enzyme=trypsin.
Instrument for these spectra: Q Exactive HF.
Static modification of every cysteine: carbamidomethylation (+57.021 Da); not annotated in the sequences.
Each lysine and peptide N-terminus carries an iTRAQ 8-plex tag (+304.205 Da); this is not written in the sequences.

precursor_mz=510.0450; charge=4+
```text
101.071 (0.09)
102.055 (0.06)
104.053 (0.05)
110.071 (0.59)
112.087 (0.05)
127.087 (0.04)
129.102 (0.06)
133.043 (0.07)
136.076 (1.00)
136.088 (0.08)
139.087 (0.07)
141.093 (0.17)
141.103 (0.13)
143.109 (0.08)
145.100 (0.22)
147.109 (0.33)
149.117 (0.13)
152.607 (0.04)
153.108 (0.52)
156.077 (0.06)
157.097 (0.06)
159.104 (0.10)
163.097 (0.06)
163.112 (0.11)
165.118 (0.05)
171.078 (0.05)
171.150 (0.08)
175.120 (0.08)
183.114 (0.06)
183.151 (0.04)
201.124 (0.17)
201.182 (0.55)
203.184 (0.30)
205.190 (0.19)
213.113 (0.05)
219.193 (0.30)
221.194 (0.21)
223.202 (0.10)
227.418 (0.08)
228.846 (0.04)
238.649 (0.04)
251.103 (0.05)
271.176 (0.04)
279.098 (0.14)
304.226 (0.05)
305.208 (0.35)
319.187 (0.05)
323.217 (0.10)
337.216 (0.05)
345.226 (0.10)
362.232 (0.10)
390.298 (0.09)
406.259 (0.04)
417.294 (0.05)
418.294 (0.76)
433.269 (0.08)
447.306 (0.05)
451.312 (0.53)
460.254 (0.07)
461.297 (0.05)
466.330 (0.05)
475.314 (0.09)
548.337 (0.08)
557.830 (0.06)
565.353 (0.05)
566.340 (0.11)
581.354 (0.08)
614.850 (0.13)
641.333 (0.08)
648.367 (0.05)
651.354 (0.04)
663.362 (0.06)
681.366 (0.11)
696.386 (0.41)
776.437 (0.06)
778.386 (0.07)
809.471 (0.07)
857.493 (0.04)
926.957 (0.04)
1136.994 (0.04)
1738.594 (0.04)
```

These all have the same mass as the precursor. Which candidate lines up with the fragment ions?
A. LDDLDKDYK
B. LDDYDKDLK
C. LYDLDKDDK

LYDLDKDDK, listed as C. Per candidate, the matched b and y ions number 3 for A, 2 for B and 8 for C.

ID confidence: 0.99
Fragment annotation: [(136.076, "immonium Y"), (305.208, "intact tag"), (390.298, "a1+"), (418.294, "b1+"), (451.312, "y1+"), (548.337, "y2-H2O+"), (566.340, "y2+"), (581.354, "b2+"), (614.850, "y5++"), (663.362, "y3-H2O+"), (681.366, "y3+"), (696.386, "b3+"), (776.437, "internal DLDK"), (778.386, "internal DKDD"), (809.471, "b4+")]